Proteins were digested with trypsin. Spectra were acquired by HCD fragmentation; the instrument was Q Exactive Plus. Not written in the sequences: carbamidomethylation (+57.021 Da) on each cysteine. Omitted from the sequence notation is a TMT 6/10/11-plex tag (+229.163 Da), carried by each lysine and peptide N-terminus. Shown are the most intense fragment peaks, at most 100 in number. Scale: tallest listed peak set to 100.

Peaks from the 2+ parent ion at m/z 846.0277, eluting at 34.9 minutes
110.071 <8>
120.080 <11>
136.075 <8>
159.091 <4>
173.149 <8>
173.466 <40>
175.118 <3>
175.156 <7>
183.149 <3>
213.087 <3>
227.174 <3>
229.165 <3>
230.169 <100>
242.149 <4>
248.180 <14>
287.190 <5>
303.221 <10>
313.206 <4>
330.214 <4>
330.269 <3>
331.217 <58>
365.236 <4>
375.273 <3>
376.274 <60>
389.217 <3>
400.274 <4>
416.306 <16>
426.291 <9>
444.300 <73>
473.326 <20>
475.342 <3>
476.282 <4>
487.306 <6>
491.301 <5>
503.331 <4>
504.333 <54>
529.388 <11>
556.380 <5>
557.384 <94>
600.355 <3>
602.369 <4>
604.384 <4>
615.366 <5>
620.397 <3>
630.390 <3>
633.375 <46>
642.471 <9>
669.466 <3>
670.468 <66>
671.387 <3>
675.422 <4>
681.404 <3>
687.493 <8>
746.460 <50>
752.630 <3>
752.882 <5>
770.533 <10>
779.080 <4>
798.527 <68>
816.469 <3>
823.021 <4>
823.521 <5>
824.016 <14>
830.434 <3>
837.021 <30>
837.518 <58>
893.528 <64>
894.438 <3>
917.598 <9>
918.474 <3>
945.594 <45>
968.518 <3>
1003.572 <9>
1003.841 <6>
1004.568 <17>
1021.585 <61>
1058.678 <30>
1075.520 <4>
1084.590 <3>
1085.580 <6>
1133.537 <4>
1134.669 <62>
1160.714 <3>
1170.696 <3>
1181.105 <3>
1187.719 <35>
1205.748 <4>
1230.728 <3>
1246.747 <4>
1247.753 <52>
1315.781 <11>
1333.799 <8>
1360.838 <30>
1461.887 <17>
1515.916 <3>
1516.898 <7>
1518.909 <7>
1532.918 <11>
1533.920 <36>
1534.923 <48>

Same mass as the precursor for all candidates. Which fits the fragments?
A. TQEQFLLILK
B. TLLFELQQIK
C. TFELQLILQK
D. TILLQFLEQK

Option D, TILLQFLEQK. b and y ions matched: 4 for A, 8 for B, 6 for C and 18 for D.

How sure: 0.99
Identified fragments:
imm(F): 120.08
internal IL: 227.17
cleaved tag: 230.17
internal LQ: 242.15
a1: 303.22
b1: 331.22
y1: 376.27
internal LQF: 389.22
a2: 416.31
b2-H2O: 426.29
b2: 444.30
y2-NH3: 487.31
y2: 504.33
a3: 529.39
b3: 557.38
y3-H2O: 615.37
y3: 633.38
a4: 642.47
b4: 670.47
y4: 746.46
a5: 770.53
b5: 798.53
parent-H2O^2: 837.02
parent-NH3^2: 837.52
y5: 893.53
a6: 917.60
b6: 945.59
y6-H2O: 1003.57
y6-NH3: 1004.57
y6: 1021.59
b7: 1058.68
y7: 1134.67
b8-NH3: 1170.70
b8: 1187.72
y8-NH3: 1230.73
y8: 1247.75
b9: 1315.78
y9: 1360.84